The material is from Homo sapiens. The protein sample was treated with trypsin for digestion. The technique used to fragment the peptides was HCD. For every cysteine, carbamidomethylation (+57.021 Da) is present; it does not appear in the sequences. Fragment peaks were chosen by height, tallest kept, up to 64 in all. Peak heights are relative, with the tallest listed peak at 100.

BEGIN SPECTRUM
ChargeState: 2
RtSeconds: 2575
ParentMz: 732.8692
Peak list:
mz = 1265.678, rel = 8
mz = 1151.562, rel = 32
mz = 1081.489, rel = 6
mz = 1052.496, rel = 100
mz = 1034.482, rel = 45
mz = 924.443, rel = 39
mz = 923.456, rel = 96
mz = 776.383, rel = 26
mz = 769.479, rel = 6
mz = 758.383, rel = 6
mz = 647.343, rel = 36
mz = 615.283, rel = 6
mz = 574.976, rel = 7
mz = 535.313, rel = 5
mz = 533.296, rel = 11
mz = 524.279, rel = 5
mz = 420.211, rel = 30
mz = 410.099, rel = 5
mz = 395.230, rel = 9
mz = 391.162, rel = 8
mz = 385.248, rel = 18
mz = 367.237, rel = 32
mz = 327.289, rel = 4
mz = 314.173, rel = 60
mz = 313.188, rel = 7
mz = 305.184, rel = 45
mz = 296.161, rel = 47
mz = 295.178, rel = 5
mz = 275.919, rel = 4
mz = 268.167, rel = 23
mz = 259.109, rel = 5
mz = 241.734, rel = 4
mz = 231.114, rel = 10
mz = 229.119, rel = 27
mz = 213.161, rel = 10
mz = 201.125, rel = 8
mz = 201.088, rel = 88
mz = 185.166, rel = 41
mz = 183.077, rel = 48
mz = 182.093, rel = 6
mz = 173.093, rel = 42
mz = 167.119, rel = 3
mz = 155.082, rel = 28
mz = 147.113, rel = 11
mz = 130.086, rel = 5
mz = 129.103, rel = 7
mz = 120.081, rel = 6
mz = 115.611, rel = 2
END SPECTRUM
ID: Q(deam)ALVEFENIDSAK
Confidence in the match: confident, 99%
PTMs: deamidation on Q1; Chemical formula: C64H101N15O24; Calculated mass: 1463.7144 Da; Matched intensity: 78%; Cleavages seen: 10 of 12
Labelled peaks: 1052.496 is y9, 923.456 is y8, 201.088 is b2, 314.173 is b3, 183.077 is b2-H2O, 296.161 is b3-H2O, 1034.482 is y9-H2O, 305.184 is y3, 173.093 is a2, 185.166 is int. LV-CO, 647.343 is y6, 1151.562 is y10, 420.211 is y4, 229.119 is int. VE, 776.383 is y7, 147.113 is y1, 533.296 is y5, 213.161 is int. LV, 395.230 is b4-H2O, 201.125 is y2-NH3, 391.162 is int. FEN, 129.103 is y1-H2O, 120.081 is immonium F, 524.279 is b5-H2O, 130.086 is y1-NH3